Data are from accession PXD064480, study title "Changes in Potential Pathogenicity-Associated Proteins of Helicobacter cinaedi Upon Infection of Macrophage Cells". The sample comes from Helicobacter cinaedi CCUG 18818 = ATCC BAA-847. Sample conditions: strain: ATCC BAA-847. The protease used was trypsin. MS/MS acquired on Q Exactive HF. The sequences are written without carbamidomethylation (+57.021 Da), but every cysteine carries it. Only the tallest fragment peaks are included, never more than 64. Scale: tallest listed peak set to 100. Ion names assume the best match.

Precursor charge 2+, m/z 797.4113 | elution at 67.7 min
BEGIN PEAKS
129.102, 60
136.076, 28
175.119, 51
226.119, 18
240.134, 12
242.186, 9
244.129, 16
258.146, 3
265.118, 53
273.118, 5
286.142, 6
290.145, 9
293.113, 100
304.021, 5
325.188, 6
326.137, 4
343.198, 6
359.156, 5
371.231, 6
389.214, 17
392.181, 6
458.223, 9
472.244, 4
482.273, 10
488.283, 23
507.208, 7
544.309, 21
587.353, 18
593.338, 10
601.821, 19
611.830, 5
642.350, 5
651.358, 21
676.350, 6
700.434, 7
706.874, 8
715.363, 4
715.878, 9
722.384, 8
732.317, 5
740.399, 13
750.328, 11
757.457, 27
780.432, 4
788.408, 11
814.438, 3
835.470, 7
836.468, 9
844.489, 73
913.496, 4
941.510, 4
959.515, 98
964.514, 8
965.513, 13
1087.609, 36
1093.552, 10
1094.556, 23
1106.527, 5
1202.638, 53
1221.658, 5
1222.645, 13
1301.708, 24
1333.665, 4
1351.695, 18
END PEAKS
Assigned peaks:
y1+ 175.119
y2+ 290.145
y3+ 389.214
y4+ 488.283
y5+ 587.353
y6+ 700.434
y7+ 757.457
y8+ 844.489
y9+ 959.515
y10+ 1087.609
y10++ 544.309
y11+ 1202.638
y11++ 601.821
y12+ 1301.708
y12++ 651.358
y13++ 715.878
b2+ 293.113
b3+ 392.181
b4+ 507.208
b6+ 750.328
b10+ 1106.527
y2-NH3+ 273.118
y9-H2O+ 941.510
y12-H2O++ 642.350
y13-H2O++ 706.874
b6-H2O+ 732.317
a2+ 265.118
prec-H2O++ 788.408
internal SGL-H2O 240.134
internal DK 244.129
internal SGL 258.146
internal VDK 343.198
internal DKD 359.156
internal VDKD 458.223
internal EVDK 472.244
immonium Y 136.076
Candidate: YEVDKDSGLVVVDR 0.99
Modified residues: none
Formula: C69H112N18O25
Calculated monoisotopic mass: 1592.8046 Da
Error: +2.2 ppm
Intensity explained: 74%
Cleavages seen: 13 of 13
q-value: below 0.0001
Protein: Inorganic pyrophosphatase (ppa, A0ABN0BBK3)
Position in protein: 29-42
Protein's organism: Helicobacter cinaedi
Measured neutral mass: 1592.808 Da
Further peaks fit a co-eluting peptide: LKEKEELESFIAR (2+), giving b2+ 242.186, b3+ 371.231, y5+ 593.338, y6+ 722.384, y7+ 835.470, y8+ 964.514, y9+ 1093.552